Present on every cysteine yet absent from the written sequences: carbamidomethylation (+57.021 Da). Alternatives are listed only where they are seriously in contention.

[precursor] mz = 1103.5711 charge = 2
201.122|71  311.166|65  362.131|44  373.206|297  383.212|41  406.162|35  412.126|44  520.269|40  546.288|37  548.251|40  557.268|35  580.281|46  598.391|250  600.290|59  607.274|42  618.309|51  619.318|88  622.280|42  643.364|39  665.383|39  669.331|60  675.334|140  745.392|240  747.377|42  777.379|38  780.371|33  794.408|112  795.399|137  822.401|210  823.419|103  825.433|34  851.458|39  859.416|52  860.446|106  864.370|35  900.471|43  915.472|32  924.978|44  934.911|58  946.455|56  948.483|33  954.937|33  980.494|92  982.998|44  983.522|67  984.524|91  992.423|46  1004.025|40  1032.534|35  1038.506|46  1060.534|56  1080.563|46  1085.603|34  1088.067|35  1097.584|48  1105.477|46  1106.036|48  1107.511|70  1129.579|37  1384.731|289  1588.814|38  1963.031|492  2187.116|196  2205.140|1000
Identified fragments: y3 (373.21), internal FEE (406.16), y4 (520.27), b5 (618.31), b5 isotope (619.32), b6 (675.33), y6 (745.39), y14^2 (794.41), b7 (822.40), y7 (859.42), y16^2 (915.47), y8 (946.46), b9 (1032.53)
Plausible peptides:
1) VFEELGFPLNLSNPQFPEK selected as M+1	60%
2) VFEELGFPLDLSNPQFPEK	30%
Precursor neutral mass: 2205.128 Da (M+1 peak)

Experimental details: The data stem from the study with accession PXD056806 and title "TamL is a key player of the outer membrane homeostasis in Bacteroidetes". organism=Flavobacterium johnsoniae. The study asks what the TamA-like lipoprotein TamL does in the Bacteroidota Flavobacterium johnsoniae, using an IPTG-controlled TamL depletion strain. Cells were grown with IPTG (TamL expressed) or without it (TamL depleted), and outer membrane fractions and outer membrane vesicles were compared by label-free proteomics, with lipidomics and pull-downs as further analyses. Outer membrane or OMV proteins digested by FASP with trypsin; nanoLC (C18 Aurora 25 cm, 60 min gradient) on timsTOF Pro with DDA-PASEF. The sample: medium: CYE medium. Protease used: trypsin. Instrument for these spectra: timsTOF Pro.